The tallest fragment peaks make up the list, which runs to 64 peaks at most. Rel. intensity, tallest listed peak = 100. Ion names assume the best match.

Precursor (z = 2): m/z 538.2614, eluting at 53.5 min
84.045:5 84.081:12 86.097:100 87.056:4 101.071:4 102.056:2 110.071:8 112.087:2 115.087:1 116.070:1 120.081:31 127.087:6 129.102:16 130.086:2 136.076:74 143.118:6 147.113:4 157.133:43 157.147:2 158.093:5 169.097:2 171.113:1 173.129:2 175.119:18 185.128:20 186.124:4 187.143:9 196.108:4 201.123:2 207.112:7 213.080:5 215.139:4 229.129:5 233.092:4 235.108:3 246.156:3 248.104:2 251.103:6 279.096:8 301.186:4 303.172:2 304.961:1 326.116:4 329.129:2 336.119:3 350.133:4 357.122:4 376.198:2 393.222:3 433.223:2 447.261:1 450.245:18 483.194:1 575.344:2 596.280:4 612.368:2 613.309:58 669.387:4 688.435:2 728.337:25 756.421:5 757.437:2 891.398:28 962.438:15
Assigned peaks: y1 (175.12), y2 (246.16), y3 (393.22), y4 (450.25), y5 (613.31), y6 (728.34), y7 (891.40), y8 (962.44), b2 (185.13), y1-NH3 (158.09), y2-NH3 (229.13), y3-NH3 (376.20), y4-NH3 (433.22), y5-NH3 (596.28), a2 (157.13), int AY-CO (207.11), int AY (235.11), int YD-CO (251.10), int YD (279.10), int DYG (336.12), int AYD (350.13), immonium L/I (86.10), immonium R-NH3 (112.09), immonium F (120.08), immonium Y (136.08)
Peptide matches:
1. LAYDYGFAR (prob. 0.90)
Modifications: none
Chemical formula: C51H70N12O14
Precursor mass error: -4.8 ppm
Intensity explained: 77%
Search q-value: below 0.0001
Protein: Thioredoxin domain-containing protein (DPMN_031692, A0A9D4M3L0)
Taxon: Dreissena polymorpha

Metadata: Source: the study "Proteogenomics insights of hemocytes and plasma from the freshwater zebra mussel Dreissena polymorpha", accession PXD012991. The biological source of the sample is Dreissena polymorpha. Protein digestion was performed with trypsin. Which instrument? Q Exactive.